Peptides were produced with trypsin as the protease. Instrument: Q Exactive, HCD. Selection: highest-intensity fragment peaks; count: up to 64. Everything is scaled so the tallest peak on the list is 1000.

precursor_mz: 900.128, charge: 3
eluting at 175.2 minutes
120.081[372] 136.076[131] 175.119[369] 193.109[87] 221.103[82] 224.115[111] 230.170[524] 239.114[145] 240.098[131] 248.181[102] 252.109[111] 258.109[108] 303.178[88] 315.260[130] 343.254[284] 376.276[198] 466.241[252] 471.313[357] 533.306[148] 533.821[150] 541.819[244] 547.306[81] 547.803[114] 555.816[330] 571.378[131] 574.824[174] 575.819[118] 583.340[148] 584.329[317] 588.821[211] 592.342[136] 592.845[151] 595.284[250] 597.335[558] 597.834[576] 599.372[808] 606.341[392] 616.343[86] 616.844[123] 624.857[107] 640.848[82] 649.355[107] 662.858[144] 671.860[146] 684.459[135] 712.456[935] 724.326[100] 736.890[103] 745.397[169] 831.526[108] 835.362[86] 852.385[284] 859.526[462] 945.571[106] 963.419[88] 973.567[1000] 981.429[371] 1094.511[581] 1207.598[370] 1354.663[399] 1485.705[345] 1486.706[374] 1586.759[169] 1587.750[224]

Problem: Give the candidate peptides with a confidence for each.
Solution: [TMT6plex]-LQQLFNHTM[Oxidation]FVLEQEEYQR (confidence 90%)

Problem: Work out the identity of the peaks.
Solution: imm F (120.08), imm Y (136.08), y1 (175.12), int(HT-18) (221.10), int(NH-28) (224.12), cleaved tag (230.17), int(HT) (239.11), int(EQ-18) (240.10), int(NH) (252.11), int(EQ) (258.11), y2 (303.18), a1 (315.26), b1 (343.25), y3 (466.24), b2 (471.31), b7-17(2+) (547.31), b7(2+) (555.82), a3 (571.38), y4 (595.28), b8-18(2+) (597.34), b8-18(2+) M+1 (597.83), b3 (599.37), b8(2+) (606.34), a4 (684.46), b4 (712.46), y5 (724.33), a5 (831.53), y6-17 (835.36), y6 (852.39), b5 (859.53), a6 (945.57), y7-18 (963.42), b6 (973.57), y7 (981.43), y8 (1094.51)

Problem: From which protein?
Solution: Myosin-14 (MYH14, Q7Z406), residues 502 to 520.

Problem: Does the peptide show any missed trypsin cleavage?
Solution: No missed cleavages.

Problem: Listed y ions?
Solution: y1, y2, y3, y4, y5, y6, y7 and y8.

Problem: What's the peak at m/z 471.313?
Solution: The signal at m/z 471.313 is annotated b2: the first 2 residues (LQ), charge 1+.